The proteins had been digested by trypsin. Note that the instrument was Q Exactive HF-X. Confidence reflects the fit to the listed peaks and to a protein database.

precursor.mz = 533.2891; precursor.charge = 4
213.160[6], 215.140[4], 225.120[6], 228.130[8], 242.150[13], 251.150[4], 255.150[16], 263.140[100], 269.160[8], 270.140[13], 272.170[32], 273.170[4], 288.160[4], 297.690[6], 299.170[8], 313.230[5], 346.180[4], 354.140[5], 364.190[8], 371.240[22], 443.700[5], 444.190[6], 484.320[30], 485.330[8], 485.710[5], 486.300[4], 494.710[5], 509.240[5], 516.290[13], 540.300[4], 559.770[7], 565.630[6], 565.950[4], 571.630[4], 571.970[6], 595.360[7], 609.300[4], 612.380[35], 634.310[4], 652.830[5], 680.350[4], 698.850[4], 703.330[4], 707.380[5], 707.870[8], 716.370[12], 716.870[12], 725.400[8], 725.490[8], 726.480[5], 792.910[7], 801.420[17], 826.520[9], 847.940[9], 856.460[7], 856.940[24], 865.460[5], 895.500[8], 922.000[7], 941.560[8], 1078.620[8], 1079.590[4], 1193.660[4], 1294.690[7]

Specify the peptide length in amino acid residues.
The peptide has 19 residues.

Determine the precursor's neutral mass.
2129.127 Da, calculated as (m/z − 1.00728) × 4.

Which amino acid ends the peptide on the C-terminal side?
R, that is, arginine.

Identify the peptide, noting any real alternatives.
{"TSVIQGIHTDHDTLQLVPR": 0.99}

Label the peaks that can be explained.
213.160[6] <internal VI>, 215.140[4] <internal TL>, 225.120[6] <n/a>, 228.130[8] <n/a>, 242.150[13] <internal IQ>, 251.150[4] <internal IH>, 255.150[16] <y2-NH3>, 263.140[100] <n/a>, 269.160[8] <n/a>, 270.140[13] <b3-H2O>, 272.170[32] <y2>, 273.170[4] <n/a>, 288.160[4] <b3>, 297.690[6] <n/a>, 299.170[8] <internal IQG>, 313.230[5] <n/a>, 346.180[4] <n/a>, 354.140[5] <internal HTD>, 364.190[8] <n/a>, 371.240[22] <y3>, 443.700[5] <n/a>, 444.190[6] <n/a>, 484.320[30] <y4>, 485.330[8] <n/a>, 485.710[5] <n/a>, 486.300[4] <n/a>, 494.710[5] <n/a>, 509.240[5] <n/a>, 516.290[13] <n/a>, 540.300[4] <n/a>, 559.770[7] <n/a>, 565.630[6] <n/a>, 565.950[4] <n/a>, 571.630[4] <n/a>, 571.970[6] <n/a>, 595.360[7] <y5-NH3>, 609.300[4] <n/a>, 612.380[35] <y5>, 634.310[4] <n/a>, 652.830[5] <n/a>, 680.350[4] <n/a>, 698.850[4] <n/a>, 703.330[4] <b13++>, 707.380[5] <n/a>, 707.870[8] <y12-NH3++>, 716.370[12] <y12++>, 716.870[12] <y12++ 13C>, 725.400[8] <n/a>, 725.490[8] <n/a>, 726.480[5] <n/a>, 792.910[7] <y14-NH3++>, 801.420[17] <y14++>, 826.520[9] <y7>, 847.940[9] <n/a>, 856.460[7] <y15-H2O++>, 856.940[24] <y15-NH3++>, 865.460[5] <y15++>, 895.500[8] <n/a>, 922.000[7] <y16++>, 941.560[8] <y8>, 1078.620[8] <y9>, 1079.590[4] <n/a>, 1193.660[4] <n/a>, 1294.690[7] <y11>

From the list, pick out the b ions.
b3 and b13.

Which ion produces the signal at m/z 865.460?
The signal at m/z 865.460 is annotated y15++: the last 15 residues (QGIHTDHDTLQLVPR), charge 2+.